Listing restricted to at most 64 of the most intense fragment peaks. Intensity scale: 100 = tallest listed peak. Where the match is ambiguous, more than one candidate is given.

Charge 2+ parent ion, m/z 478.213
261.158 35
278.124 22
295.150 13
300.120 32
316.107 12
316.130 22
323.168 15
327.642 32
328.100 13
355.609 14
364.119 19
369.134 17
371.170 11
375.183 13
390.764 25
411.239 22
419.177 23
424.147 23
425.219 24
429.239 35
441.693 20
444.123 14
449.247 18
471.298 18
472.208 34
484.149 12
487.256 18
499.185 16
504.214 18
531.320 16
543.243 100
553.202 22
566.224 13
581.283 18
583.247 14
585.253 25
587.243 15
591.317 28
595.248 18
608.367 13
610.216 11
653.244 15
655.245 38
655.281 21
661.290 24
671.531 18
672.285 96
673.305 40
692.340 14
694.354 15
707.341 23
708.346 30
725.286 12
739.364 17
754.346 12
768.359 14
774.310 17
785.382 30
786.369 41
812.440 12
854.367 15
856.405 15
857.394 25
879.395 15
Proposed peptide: TM(ox)DYPANK, 90%
Modified residues: oxidation on M2
Elemental formula: C40H62N10O15S
Share of listed intensity explained: 14%
Cleavages seen: 5 of 7
Protein's organism: Caulobacter vibrioides
Residues whose order the peaks leave open: P5-A6, N7-K8
Peaks accounted for: 261.158 -> y2, 300.120 -> b3-CH4SO, 364.119 -> b3, 411.239 -> y4-H2O, 419.177 -> y7-NH3++, 429.239 -> y4, 707.341 -> y6, 854.367 -> y7

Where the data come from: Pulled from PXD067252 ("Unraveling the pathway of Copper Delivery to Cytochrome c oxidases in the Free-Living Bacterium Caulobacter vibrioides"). Species sampled: Caulobacter vibrioides NA1000. Conditions of this sample: strain: NA1000; material: whole cells. The proteins underwent trypsin digestion. Instrument | timsTOF Pro.